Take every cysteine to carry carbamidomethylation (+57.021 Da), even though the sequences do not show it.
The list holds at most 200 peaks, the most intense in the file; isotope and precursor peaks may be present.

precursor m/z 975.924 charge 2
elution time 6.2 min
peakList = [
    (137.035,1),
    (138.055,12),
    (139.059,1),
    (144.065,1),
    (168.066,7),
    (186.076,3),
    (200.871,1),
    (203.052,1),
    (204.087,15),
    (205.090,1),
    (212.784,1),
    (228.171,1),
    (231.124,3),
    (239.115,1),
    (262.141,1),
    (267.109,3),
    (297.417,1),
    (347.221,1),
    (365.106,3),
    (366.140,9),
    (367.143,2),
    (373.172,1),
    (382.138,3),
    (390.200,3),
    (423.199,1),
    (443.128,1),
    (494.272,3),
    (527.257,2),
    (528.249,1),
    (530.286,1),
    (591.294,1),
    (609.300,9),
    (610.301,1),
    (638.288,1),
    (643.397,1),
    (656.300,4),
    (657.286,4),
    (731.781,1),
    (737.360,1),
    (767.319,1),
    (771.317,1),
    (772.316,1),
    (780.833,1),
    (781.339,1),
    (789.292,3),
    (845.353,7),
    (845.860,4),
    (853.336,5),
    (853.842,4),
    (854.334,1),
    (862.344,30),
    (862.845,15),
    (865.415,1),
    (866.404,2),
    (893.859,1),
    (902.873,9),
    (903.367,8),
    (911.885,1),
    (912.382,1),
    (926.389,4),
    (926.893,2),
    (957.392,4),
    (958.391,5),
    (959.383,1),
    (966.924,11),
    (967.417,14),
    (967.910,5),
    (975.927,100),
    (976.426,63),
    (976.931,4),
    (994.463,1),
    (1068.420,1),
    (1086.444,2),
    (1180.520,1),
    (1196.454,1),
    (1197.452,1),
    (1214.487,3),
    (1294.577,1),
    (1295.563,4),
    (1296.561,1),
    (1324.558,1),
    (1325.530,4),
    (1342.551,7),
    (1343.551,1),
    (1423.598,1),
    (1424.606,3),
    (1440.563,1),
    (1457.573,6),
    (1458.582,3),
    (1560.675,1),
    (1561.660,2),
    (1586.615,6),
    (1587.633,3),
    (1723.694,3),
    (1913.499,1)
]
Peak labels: 228.171 b2, 239.115 internal HE-CO, 262.141 y2, 267.109 internal HE, 347.221 b3-H2O, 373.172 y3-NH3, 382.138 internal HED, 390.200 y3, 494.272 b4, 527.257 y4, 591.294 b5-H2O, 609.300 b5, 610.301 b5 iso1, 638.288 y5-H2O, 656.300 y5, 737.360 b6, 771.317 y6, 772.316 b13-H2O++, 845.353 b14++, 845.860 b14++ iso1, 853.336 y14-H2O++, 853.842 y14-H2O++ iso1, 862.344 y14++, 862.845 y14++ iso1, 865.415 b7, 893.859 b15-H2O++, 902.873 b15++, 903.367 b15++ iso1, 926.389 y15++, 926.893 y15++ iso1, 957.392 y8, 966.924 precursor-H2O++, 967.417 precursor-H2O++ iso1, 967.910 precursor-H2O++ iso2, 975.927 precursor++, 976.426 precursor++ iso1, 976.931 precursor++ iso2, 994.463 b8, 1068.420 y9-H2O, 1086.444 y9, 1180.520 b10, 1197.452 y10-NH3, 1214.487 y10, 1295.563 b11, 1296.561 b11 iso1, 1324.558 y11-H2O, 1325.530 y11-NH3, 1342.551 y11, 1343.551 y11 iso1, 1424.606 b12, 1440.563 y12-NH3, 1457.573 y12, 1458.582 y12 iso1, 1561.660 b13, 1586.615 y13, 1723.694 y14
Proposed sequence: VKHEDQQQ(+0.98)GEDEHQDK
Confidence: 0.98
Calculated mass: 1949.8351 Da
Bonds covered: 14 of 15
From protein: Beta-casein (CSN2, P05814)
Species: Homo sapiens
Precursor neutral mass: 1949.833 Da

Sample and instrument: Organism of origin: Homo sapiens. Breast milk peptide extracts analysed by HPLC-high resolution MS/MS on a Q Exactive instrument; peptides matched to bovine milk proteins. Sample details: material: breast milk. The peptides come from proteins digested with trypsin. Dissociation method: HCD.